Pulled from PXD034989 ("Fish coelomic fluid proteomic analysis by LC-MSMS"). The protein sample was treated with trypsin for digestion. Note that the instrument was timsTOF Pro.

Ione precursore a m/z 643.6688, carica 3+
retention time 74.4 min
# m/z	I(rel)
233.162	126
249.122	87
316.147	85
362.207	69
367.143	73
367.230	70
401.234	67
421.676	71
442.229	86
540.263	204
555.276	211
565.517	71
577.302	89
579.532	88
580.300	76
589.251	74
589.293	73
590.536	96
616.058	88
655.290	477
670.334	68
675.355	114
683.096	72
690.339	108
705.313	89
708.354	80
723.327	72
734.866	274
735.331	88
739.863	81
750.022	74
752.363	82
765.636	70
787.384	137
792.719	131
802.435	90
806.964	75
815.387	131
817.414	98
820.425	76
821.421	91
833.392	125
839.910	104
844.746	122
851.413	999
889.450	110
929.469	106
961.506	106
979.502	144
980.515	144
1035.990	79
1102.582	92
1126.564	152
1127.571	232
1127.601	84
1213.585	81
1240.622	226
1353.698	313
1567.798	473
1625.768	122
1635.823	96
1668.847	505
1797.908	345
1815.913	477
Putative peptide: IFTVDLNFKPVDETYK - 99%
PTMs: none
Theoretical neutral mass: 1927.9931 Da
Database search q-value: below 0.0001
Order taken from the database: P10-V11, E13-K16
Matched peaks: 851.413 [y7], 1668.847 [y14], 655.290 [y5], 1815.913 [y15], 1567.798 [y13], 1797.908 [y15-H2O], 1353.698 [y11], 734.866 [y12++], 1240.622 [y10], 555.276 [y9-NH3++], 540.263 [y4], 1126.564 [y9], 979.502 [y8], 233.162 [a2], 833.392 [y7-H2O], 961.506 [y8-H2O], 249.122 [int(FT)], 442.229 [int(VDLN)], 316.147 [int(TVD)], 362.207 [b3]